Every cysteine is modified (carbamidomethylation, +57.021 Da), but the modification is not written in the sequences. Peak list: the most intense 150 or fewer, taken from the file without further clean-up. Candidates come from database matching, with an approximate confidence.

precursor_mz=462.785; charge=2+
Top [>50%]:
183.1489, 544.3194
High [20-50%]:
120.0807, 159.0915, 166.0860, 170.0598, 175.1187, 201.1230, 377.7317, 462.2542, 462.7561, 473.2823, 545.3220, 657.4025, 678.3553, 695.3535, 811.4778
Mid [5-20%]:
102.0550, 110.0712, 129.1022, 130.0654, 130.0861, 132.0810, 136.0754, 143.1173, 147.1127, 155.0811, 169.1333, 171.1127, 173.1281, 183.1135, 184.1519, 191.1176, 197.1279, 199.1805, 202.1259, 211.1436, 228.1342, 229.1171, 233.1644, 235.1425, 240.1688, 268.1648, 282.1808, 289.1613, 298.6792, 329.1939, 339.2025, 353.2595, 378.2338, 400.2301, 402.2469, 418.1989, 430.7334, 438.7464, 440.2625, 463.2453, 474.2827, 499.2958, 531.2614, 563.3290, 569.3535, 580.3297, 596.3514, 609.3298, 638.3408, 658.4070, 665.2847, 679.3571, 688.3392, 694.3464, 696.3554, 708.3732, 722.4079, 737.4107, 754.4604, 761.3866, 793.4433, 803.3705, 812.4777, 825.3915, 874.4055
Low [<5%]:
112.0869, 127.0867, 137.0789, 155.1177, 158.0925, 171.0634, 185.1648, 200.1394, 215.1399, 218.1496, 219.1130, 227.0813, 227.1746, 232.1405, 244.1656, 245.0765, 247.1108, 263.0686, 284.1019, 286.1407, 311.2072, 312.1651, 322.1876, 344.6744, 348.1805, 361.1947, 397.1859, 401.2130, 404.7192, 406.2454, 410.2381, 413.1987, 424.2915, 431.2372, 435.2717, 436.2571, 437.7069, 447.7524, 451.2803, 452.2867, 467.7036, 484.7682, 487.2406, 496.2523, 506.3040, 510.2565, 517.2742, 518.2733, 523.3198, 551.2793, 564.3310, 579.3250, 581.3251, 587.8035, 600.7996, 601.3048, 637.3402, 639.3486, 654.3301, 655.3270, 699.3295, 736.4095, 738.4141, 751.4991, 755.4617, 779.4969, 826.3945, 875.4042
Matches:
1. LGPIAAIGGR, 99%
Modified residues: none | Molecular formula: C41H73N13O11 | Calculated monoisotopic mass: 923.5553 Da | Cleavages seen: 9 of 9 | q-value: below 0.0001 | Measured neutral mass: 923.555 Da
Assignments:
* 175.1187 = y1
* 232.1405 = y2
* 289.1613 = y3
* 402.2469 = y4
* 473.2823 = y5
* 544.3194 = y6
* 657.4025 = y7
* 754.4604 = y8
* 377.7317 = y8++
* 811.4778 = y9
* 406.2454 = y9++
* 171.1127 = b2
* 268.1648 = b3
* 523.3198 = b6
* 158.0925 = y1-NH3
* 143.1173 = a2
* 240.1688 = a3
* 228.1342 = internal IGG
* 282.1808 = internal PIA
* 339.2025 = internal GPIA
* 112.0869 = imm. R-NH3
* 378.2338 = y8++ M+1
* 474.2827 = y5 M+1
* 545.3220 = y6 M+1
* 658.4070 = y7 M+1
* 755.4617 = y8 M+1
* 812.4777 = y9 M+1
Probable co-eluting peptide: WGGLVADHDAFAK (3+, m/z 462.90): y1 147.1127, y2 218.1496, y4 436.2571, y5 551.2793, y6 688.3392, y7 803.3705, y8 874.4055

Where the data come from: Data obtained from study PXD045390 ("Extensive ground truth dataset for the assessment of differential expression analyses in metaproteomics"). Proteins were subjected to digestion with trypsin. MS2 spectra: HCD, acquired on Orbitrap Exploris 480.